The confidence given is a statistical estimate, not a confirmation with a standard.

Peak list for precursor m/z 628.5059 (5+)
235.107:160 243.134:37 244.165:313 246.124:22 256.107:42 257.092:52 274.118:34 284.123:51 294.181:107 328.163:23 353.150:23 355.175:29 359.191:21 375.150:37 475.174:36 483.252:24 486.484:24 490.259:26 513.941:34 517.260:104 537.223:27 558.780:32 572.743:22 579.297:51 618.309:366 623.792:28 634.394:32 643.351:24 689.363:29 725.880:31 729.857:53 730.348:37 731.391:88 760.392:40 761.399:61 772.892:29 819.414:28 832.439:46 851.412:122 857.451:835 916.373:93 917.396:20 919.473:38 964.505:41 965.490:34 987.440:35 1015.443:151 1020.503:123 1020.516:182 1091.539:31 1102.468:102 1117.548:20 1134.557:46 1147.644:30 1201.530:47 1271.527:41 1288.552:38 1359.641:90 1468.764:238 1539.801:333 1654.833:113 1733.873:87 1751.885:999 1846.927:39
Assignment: WSVSGDRED[Carbamidomethyl]AAGVPDAPSHFQHTAGLVFK, probability 0.20; else WSVSGD[Carbamidomethyl]REDAAGVPDAPSHFQHTAGLVFK, probability 0.10; else WSVSGDRE[Carbamidomethyl]DAAGVPDAPSHFQHTAGLVFK, probability 0.10
The doubt is over which residue is modified.
Ion assignments (top candidate): 1751.885 [y16]; 1539.801 [y14]; 1468.764 [y13]; 1654.833 [y15]; 294.181 [y2]; 1733.873 [y16-H2O]; 761.399 [y14-H2O^2+]; 284.123 [PDA internal]; 256.107 [b2-H2O]; 1271.527 [b12-NH3]; 1288.552 [b12]; 987.440 [b19-H2O^2+]; 513.941 [y14^3+]; 274.118 [b2]; 634.394 [y6]; 725.880 [y13-H2O^2+]; 355.175 [b3-H2O]; 819.414 [y15-NH3^2+]; 490.259 [y13^3+]; 246.124 [a2]

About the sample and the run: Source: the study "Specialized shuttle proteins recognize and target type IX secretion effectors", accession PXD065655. The specimen is from Flavobacterium johnsoniae. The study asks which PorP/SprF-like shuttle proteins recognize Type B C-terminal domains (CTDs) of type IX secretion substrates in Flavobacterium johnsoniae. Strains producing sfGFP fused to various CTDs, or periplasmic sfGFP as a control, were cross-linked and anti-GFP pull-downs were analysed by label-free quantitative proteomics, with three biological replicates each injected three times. Conditions of this sample: strain: CJ1827 (streptomycin-resistant derivative of ATCC 17061); material: cell lysate; medium: Casitone Yeast Extract (CYE); extract: anti-GFP co-immunoprecipitation after DSSO cross-linking. enzyme=trypsin. What were the spectra measured on? Q Exactive Plus. Fragment peaks have been charge-reduced to 1+ wherever their charge could be determined.